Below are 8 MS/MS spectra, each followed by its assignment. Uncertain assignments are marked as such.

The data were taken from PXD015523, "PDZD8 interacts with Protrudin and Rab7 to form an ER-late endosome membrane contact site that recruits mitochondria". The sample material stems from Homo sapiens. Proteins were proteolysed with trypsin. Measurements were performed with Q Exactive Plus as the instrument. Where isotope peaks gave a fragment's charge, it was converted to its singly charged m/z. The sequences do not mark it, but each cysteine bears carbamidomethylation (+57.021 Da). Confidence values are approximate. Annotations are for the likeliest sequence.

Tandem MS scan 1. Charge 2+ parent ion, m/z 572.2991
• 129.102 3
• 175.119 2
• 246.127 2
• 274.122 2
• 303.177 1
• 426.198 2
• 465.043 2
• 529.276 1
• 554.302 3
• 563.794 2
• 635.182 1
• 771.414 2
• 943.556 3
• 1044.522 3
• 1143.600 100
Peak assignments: y1 (175.12); y2 (303.18); y4 (529.28); y6 (771.41); b2 (274.12); a2 (246.13); precursor-NH3^2+ (563.79); precursor (1143.60)
Possible peptides:
1. CLVKNPEQR 90%
Chemical formula: C47H82N16O15S | From protein: Serine/threonine-protein kinase 3 (STK3, Q13188) | Neutral mass: 1142.584 Da

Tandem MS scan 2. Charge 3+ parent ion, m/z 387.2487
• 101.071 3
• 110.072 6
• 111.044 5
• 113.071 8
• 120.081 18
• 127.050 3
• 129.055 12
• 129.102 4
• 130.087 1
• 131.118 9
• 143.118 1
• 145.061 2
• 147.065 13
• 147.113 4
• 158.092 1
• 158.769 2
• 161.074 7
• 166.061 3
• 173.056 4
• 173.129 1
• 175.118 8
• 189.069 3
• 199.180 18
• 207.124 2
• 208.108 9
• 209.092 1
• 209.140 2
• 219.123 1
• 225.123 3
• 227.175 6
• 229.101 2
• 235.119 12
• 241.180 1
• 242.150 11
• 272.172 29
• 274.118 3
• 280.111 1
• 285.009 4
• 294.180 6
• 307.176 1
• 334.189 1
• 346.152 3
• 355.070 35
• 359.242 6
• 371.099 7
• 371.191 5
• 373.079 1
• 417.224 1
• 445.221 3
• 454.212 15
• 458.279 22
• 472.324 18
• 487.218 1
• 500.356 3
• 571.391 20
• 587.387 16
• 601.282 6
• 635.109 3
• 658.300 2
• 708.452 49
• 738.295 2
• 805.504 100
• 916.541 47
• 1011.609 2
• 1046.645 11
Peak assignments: y1 (175.12); y3 (359.24); y4 (472.32); y5 (571.39); y6 (708.45); y7 (805.50); y9 (1046.65); b2 (227.18); y1-NH3 (158.09); y8-NH3 (916.54); a2 (199.18); PH-CO internal (207.12); PH internal (235.12); LQ internal (242.15); PHV internal (334.19); Q immonium (101.07); H immonium (110.07)
Possible peptides:
1. ILQPHVIALR 99%
Chemical formula: C54H94N16O12 | From protein: Intermembrane lipid transfer protein VPS13A (VPS13A, Q96RL7) | Neutral mass: 1158.724 Da

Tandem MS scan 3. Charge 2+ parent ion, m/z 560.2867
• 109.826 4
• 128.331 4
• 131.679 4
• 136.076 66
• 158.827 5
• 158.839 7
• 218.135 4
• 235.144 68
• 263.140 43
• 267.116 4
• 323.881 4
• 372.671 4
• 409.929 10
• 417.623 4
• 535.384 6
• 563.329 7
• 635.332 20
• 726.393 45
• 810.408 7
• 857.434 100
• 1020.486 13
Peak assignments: y4 (563.33); y5 (726.39); y6 (857.43); b2 (263.14); a2 (235.14); Y immonium (136.08)
Possible peptides:
1. VYMYQLFR 99%
Chemical formula: C54H78N12O12S | From protein: Glycogen synthase kinase-3 alpha (GSK3A, P49840) | Neutral mass: 1118.559 Da

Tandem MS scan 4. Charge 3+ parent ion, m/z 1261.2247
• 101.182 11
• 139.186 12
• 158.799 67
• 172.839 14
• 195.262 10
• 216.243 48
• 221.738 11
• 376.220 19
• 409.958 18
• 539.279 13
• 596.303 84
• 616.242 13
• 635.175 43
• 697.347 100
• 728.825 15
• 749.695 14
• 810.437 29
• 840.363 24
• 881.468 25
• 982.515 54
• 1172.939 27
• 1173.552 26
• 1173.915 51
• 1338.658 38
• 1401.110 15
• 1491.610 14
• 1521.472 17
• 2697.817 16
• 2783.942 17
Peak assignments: y3 (376.22); y4 (539.28); y5 (596.30); y6 (697.35); y7 (810.44); y8 (881.47); y9 (982.52); y12 (1338.66); b13 (1491.61); b20^2+ (1172.94)
Possible peptides:
1. KGELMENDQDAMEYSSEEEEVDLQTALTGYQTK 90%
Chemical formula: C157H245N39O65S2 | From protein: Probable ATP-dependent RNA helicase DDX46 (DDX46, Q7L014) | Neutral mass: 3780.652 Da

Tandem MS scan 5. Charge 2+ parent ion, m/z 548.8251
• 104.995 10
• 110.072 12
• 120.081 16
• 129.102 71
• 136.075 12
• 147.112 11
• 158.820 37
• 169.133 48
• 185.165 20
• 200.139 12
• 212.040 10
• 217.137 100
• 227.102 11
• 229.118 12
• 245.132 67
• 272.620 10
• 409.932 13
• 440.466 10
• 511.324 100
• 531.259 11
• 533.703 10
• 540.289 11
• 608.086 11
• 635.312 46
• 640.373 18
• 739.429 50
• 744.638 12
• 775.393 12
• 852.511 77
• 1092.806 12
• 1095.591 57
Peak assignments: y1 (147.11); y5 (511.32); y6 (640.37); y7 (739.43); y8 (852.51); b2 (245.13); y1-H2O (129.10); y2-H2O (200.14); a2 (217.14); EP internal (227.10); VE internal (229.12)
Possible peptides:
1. IMLVEPPVAK 99%
Chemical formula: C51H89N11O13S | From protein: Protein SON (SON, P18583) | Neutral mass: 1095.636 Da

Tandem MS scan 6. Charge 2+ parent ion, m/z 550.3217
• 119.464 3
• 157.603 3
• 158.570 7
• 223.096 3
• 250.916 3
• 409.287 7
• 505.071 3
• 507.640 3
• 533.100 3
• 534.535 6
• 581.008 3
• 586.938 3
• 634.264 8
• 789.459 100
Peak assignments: y6 (789.46)
Possible peptides:
1. NPVTPRFIR 45%
2. none of these 55%
Neutral mass: 1098.629 Da

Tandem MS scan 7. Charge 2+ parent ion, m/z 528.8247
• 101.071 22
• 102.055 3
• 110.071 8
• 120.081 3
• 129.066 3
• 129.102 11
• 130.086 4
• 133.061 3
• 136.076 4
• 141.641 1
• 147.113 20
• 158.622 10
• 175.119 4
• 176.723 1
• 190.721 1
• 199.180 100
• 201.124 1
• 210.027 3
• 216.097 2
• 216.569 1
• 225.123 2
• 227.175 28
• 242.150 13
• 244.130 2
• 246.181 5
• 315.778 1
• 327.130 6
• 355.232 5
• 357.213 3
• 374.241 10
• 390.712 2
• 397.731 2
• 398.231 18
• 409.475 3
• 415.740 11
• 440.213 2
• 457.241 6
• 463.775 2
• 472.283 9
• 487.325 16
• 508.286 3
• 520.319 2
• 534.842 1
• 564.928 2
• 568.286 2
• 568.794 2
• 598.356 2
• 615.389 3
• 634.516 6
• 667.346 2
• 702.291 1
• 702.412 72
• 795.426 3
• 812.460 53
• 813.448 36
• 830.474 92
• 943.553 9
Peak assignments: y1 (147.11); y2 (246.18); y3 (374.24); y4 (487.33); y5 (615.39); y6 (702.41); y7 (830.47); y7^2+ (415.74); y8 (943.55); y8^2+ (472.28); b2 (227.18); b3 (355.23); y1-H2O (129.10); y1-NH3 (130.09); y3-NH3 (357.21); y5-NH3 (598.36); y7-H2O (812.46); y7-NH3 (813.45); y8-NH3^2+ (463.78); a2 (199.18); precursor-NH3^2+ (520.32); QS internal (216.10); LQ internal (242.15); LQSQ internal (457.24); Q immonium (101.07)
Possible peptides:
1. LLQSQLQVK 99%
Chemical formula: C47H85N13O14 | From protein: Splicing factor 45 (RBM17, Q96I25) | Neutral mass: 1055.635 Da

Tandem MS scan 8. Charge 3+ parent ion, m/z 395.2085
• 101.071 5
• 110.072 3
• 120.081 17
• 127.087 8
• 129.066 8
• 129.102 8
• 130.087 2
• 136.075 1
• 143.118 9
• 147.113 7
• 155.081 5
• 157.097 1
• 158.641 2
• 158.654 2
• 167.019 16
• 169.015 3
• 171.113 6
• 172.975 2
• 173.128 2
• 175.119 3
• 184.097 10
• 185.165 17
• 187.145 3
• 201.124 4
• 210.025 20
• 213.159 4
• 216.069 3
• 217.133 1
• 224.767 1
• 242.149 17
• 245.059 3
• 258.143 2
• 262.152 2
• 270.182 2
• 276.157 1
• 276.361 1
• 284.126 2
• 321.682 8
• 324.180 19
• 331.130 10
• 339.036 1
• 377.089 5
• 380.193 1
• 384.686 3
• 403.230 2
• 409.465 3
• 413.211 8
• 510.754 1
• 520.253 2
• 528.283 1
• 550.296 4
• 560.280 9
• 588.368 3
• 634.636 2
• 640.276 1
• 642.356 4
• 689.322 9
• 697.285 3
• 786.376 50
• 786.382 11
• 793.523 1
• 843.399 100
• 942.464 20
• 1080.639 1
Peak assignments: y1 (147.11); y2 (276.16); y3 (413.21); y4 (560.28); y5 (689.32); y6 (786.38); y7 (843.40); y8 (942.46); y9^2+ (528.28); b2 (129.07); b3 (242.15); y1-H2O (129.10); y1-NH3 (130.09); y2-H2O (258.14); y6-H2O^2+ (384.69); a2 (101.07); GP-CO internal (127.09); GL-CO internal (143.12); GP internal (155.08); VG internal (157.10); GL internal (171.11); LV-CO internal (185.17); LV internal (213.16); GLV internal (270.18); H immonium (110.07); F immonium (120.08)
Possible peptides:
1. AGLVGPEFHEK 99%
Chemical formula: C54H82N14O16 | From protein: Plectin (PLEC, Q15149) | Neutral mass: 1182.604 Da